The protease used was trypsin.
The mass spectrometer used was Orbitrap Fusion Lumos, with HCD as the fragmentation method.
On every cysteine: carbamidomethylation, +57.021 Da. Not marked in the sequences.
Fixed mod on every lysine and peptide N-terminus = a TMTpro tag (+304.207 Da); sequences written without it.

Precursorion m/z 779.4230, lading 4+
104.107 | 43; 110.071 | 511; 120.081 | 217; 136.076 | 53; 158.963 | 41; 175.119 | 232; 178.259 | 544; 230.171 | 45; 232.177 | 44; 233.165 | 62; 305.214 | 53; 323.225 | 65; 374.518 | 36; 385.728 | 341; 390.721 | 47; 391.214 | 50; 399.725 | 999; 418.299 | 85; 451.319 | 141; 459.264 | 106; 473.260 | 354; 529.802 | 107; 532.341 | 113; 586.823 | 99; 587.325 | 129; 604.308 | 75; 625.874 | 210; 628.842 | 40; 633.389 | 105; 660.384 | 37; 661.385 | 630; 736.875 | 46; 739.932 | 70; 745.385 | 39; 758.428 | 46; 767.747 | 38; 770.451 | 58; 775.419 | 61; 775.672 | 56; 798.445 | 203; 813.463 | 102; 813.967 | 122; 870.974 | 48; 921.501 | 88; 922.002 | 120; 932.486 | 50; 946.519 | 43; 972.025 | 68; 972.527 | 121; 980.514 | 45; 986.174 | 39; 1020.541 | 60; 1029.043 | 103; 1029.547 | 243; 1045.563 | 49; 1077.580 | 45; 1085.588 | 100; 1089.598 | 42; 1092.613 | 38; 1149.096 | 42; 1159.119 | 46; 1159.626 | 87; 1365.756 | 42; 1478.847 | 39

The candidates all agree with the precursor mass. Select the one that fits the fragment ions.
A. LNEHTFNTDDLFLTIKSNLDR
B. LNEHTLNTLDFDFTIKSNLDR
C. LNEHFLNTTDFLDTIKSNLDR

LNEHFLNTTDFLDTIKSNLDR, candidate C. In terms of matched b and y ions, the counts are 9 for A, 9 for B and 22 for C.

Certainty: firm, 99%
Annotation: 175.119 y1, 604.308 y5, 625.874 y8^2+, 1365.756 y9, 1478.847 y10, 739.932 y10^2+, 813.463 y11^2+, 870.974 y12^2+, 921.501 y13^2+, 972.025 y14^2+, 1029.043 y15^2+, 1085.588 y16^2+, 1159.119 y17^2+, 418.299 b1, 532.341 b2, 661.385 b3, 798.445 b4, 399.725 b4^2+, 473.260 b5^2+, 529.802 b6^2+, 586.823 b7^2+, 745.385 b10^2+, 1020.541 y15-17^2+, 390.721 b4-18^2+, 391.214 b4-17^2+, 736.875 b10-17^2+, 633.389 a3, 770.451 a4, 110.071 immonium H, 120.081 immonium F, 305.214 intact tag, 587.325 b7^2+ M+1, 813.967 y11^2+ M+1, 922.002 y13^2+ M+1, 972.527 y14^2+ M+1, 1029.547 y15^2+ M+1, 1159.626 y17^2+ M+1